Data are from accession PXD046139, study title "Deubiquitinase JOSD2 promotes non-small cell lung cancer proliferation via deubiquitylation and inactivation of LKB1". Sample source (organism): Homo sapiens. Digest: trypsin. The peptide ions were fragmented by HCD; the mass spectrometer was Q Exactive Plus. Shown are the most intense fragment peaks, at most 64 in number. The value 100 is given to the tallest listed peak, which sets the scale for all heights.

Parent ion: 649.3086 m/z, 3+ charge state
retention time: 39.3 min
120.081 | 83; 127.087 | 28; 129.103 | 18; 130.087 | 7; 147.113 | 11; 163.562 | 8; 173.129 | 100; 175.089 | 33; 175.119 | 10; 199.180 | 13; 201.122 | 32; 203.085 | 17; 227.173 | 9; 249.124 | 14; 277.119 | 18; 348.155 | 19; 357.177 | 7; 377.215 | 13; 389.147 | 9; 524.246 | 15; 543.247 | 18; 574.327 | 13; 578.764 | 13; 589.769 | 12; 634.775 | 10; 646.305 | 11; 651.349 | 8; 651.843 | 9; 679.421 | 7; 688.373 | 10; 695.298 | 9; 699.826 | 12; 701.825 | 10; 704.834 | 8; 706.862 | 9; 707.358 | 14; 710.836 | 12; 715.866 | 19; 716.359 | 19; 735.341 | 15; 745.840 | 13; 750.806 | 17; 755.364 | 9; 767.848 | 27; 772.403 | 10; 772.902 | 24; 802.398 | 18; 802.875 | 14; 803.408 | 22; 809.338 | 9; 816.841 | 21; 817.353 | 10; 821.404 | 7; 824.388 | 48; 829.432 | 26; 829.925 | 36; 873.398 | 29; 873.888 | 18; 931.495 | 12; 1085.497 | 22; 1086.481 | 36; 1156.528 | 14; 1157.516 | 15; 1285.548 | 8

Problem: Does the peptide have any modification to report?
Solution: Modified: yes (deamidation on Q7 and carbamidomethylation on C11).

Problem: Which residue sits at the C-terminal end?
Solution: K = lysine.

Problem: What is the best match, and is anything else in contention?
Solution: TVFEALQ[+0.9840]APAC[+57.0215]HENMVK
Conf.: high
Next best: TVFEALQAPAC[+57.0215]HEN[+0.9840]MVK (very low)

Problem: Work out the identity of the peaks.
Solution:
120.081	F immonium
129.103	y(1)-H2O
130.087	y(1)-NH3
147.113	y(1)
173.129	a(2)
201.122	b(2)
348.155	internal FEA
377.215	y(3)
543.247	y(9)++
578.764	y(10)++
634.775	y(11)-NH3++
699.826	y(12)++
735.341	y(13)++
873.398	y(15)++
1085.497	y(9)
1156.528	y(10)
1285.548	y(11)

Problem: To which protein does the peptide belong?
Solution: AP-2 complex subunit alpha-1 (AP2A1, O95782), residues 482 to 498.

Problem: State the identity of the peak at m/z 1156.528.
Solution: m/z 1156.528, ion y(10), the last 10 residues (APACHENMVK), charge 1+.

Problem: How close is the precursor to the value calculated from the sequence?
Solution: The calculated m/z equals 649.3097; accordingly, the error equals -1.7 ppm.

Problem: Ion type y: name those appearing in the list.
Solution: y1, y3, y9, y10, y11, y12, y13 and y15.